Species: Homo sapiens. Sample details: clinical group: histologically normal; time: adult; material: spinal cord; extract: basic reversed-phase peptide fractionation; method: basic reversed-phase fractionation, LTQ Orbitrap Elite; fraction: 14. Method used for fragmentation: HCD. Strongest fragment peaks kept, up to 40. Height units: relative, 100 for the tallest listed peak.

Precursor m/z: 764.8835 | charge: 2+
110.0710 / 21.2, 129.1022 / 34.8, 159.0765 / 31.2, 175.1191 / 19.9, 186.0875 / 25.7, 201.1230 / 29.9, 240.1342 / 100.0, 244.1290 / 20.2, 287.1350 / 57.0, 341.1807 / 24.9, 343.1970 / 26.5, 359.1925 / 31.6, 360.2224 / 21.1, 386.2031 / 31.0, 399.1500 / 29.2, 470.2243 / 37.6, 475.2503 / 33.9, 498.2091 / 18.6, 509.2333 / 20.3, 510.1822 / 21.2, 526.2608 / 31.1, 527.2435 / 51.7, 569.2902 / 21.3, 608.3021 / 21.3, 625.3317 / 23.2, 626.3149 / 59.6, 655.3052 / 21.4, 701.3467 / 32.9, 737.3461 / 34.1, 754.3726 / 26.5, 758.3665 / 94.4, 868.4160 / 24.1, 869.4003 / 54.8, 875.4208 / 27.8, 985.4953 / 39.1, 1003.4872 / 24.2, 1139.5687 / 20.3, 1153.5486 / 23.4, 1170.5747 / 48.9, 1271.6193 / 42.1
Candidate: GTVTGQVQGPEDKVN
Assignment confidence: firm, 99%
Modifications: none; Precursor mass error: -0.3 ppm; Matched intensity: 79%; Cleavages seen: 8 of 14; Organism: Homo sapiens
Annotated peaks:
240.1342: b3-18
758.3665: y7
626.3149: b7-17
287.1350: internal TGQ
869.4003: y8-17
527.2435: b6-17
1170.5747: y11
1271.6193: y12
985.4953: y9
470.2243: internal PEDK
475.2503: y4
701.3467: y6
359.1925: b4
159.0765: b2
526.2608: b6-18
386.2031: internal VTGQ
201.1230: internal TV
399.1500: internal GPED
343.1970: y3-17
754.3726: b8-17
186.0875: internal GQ
341.1807: b4-18
868.4160: y8-18
1153.5486: y11-17
625.3317: b7-18
569.2902: internal PEDKV
360.2224: y3
244.1290: internal DK